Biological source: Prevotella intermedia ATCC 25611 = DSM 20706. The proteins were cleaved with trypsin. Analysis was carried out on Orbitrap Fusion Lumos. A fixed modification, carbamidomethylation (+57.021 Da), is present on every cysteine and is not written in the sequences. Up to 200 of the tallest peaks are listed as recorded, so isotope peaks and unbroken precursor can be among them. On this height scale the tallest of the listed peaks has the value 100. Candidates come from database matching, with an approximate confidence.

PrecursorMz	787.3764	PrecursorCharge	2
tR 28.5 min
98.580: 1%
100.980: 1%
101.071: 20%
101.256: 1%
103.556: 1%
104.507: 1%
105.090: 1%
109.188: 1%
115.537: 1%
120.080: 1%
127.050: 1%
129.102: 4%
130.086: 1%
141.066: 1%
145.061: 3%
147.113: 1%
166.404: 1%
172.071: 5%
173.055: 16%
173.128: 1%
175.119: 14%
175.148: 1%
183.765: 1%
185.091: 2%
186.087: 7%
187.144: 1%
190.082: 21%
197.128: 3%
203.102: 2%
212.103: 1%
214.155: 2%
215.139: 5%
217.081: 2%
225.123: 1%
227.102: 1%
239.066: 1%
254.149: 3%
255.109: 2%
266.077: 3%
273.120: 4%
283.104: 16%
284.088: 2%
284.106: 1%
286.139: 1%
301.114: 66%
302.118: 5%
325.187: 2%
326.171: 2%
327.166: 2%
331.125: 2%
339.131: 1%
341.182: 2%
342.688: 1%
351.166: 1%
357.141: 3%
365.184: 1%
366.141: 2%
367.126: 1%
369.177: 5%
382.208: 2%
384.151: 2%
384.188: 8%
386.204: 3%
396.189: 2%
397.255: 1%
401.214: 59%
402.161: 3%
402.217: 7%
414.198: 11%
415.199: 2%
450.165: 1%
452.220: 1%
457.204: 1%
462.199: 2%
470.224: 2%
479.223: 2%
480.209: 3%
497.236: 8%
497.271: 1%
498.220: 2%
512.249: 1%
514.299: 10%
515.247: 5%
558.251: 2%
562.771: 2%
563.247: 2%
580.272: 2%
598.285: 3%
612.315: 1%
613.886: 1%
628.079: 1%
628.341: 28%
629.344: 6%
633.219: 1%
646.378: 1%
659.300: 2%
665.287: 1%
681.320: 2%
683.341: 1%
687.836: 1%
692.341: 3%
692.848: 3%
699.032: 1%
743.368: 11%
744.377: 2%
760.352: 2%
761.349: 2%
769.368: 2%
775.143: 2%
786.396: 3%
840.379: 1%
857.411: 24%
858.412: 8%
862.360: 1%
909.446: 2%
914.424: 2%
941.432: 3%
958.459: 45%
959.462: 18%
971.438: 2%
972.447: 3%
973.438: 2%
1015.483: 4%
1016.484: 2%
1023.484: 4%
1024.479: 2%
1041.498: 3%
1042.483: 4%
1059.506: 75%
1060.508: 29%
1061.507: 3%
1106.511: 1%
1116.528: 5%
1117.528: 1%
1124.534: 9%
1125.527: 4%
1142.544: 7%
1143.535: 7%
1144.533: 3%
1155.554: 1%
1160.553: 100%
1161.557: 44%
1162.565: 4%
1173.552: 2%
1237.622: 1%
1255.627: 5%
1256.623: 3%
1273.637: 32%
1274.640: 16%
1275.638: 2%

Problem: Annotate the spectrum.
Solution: 101.071 = imm Q, 145.061 = a2, 173.055 = b2, 175.119 = y1, 185.091 = internal TT-H2O, 186.087 = internal GQ, 187.144 = internal LT-CO, 197.128 = internal LT-H2O, 203.102 = internal TT, 215.139 = internal LT, 227.102 = internal PE, 273.120 = a3, 283.104 = b3-H2O, 284.088 = b3-NH3, 284.106 = b3-H2O M+1, 301.114 = b3, 302.118 = b3 M+1, 325.187 = internal NLP, 331.125 = internal TND, 384.188 = y3-NH3, 386.204 = a4, 396.189 = b4-H2O, 401.214 = y3, 402.217 = y3 M+1, 414.198 = b4, 415.199 = b4 M+1, 457.204 = internal NDNL, 497.236 = b5-H2O, 497.271 = y4-NH3, 498.220 = b5-NH3, 514.299 = y4, 515.247 = b5, 598.285 = b6-H2O, 628.341 = y5, 629.344 = y5 M+1, 692.341 = y12-H2O^2+, 692.848 = y12-H2O^2+ M+1, 743.368 = y6, 744.377 = y6 M+1, 840.379 = y7-NH3, 857.411 = y7, 858.412 = y7 M+1, 941.432 = y8-NH3, 958.459 = y8, 959.462 = y8 M+1, 1041.498 = y9-H2O, 1042.483 = y9-NH3, 1059.506 = y9, 1060.508 = y9 M+1, 1061.507 = y9 M+2, 1142.544 = y10-H2O, 1143.535 = y10-NH3, 1144.533 = y10-NH3 M+1, 1160.553 = y10, 1161.557 = y10 M+1, 1162.565 = y10 M+2, 1255.627 = y11-H2O, 1256.623 = y11-H2O M+1, 1273.637 = y11, 1274.640 = y11 M+1, 1275.638 = y11 M+2

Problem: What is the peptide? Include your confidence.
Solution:
1) DGQLTTTNDNLPER (secure)